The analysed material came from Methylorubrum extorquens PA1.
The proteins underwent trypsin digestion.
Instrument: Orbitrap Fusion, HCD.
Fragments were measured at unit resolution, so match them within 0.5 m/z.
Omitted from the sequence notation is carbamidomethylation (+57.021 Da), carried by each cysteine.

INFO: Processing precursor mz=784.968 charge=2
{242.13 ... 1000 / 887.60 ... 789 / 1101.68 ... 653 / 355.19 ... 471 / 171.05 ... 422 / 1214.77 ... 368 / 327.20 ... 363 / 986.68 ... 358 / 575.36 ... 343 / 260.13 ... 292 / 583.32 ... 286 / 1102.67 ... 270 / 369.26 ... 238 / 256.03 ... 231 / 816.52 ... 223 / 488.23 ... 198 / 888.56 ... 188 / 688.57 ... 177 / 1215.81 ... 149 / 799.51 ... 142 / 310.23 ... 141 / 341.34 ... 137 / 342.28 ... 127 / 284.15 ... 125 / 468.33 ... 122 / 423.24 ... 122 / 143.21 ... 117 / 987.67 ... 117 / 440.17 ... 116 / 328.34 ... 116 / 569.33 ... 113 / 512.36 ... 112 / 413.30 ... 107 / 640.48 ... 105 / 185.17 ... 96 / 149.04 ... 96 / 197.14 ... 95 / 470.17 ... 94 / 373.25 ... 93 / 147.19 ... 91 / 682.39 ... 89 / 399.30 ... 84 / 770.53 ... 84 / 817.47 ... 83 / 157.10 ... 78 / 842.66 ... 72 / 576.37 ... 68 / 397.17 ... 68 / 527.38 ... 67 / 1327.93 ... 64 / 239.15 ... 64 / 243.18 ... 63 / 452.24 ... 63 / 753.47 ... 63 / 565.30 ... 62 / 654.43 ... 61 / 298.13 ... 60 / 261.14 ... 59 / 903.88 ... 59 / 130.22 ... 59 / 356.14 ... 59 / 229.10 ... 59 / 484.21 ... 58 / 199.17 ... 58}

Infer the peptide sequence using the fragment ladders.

The precursor m/z of 784.968 at charge 2+ translates to a neutral mass of 1567.921 Da.

The y-ion series, read from the C-terminus, with a start of 19.018 (water plus a proton):
y1 147.19: +128.17 = K/Q
y2 260.13: +112.94 = L/I
y3 373.25: +113.12 = L/I
y4 488.23: +114.98 = D
y5 575.36: +87.13 = S
y6 688.57: +113.21 = L/I
y7 816.52: +127.95 = K/Q
y8 887.60: +71.08 = A
y9 986.68: +99.08 = V
y10 1101.68: +115.00 = D
y11 1214.77: +113.09 = L/I
y12 1327.93: +113.16 = L/I
Whole peptide (MH+) minus the last y ion: 241.00 = a gap that may be K/Q + L/I (this step gives no order)

Reading from the N-terminal end, the b series starts at a proton (1.007):
b2 171.05: +170.04 = a gap that may be A + V, or G + L/I (this step gives no order)
b3 242.13: +71.08 = A
b4 355.19: +113.06 = L/I
b5 468.33: +113.14 = L/I
b6 583.32: +114.99 = D
b7 682.39: +99.07 = V
b8 753.47: +71.08 = A

Partial sequence: <170.04>ALLDVA(K/Q)LSDLL(K/Q). I and L are not distinguished.

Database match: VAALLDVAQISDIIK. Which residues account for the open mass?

The gap of 170.04 is VA, calculated 170.106.
The whole peptide comes to 1567.919 Da, against 1567.921 measured.

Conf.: 0.99
Fragment matches: b(3) = 242.13 | y(8) = 887.60 | y(10) = 1101.68 | b(4) = 355.19 | b(2) = 171.05 | y(11) = 1214.77 | a(4) = 327.20 | y(9) = 986.68 | y(5) = 575.36 | y(2) = 260.13 | b(6) = 583.32 | y(10) 13C = 1102.67 | y(7) = 816.52 | y(4) = 488.23 | y(8) 13C = 888.56 | y(6) = 688.57 | y(11) 13C = 1215.81 | y(7)-NH3 = 799.51 | b(5) = 468.33 | a(2) = 143.21 | y(9) 13C = 987.67 | y(3) = 373.25 | y(1) = 147.19 | b(7) = 682.39 | y(7) 13C = 817.47 | y(5) 13C = 576.37 | y(12) = 1327.93 | b(8) = 753.47 | b(6)-H2O = 565.30 | a(7) = 654.43 | y(1)-NH3 = 130.22 | b(4) 13C = 356.14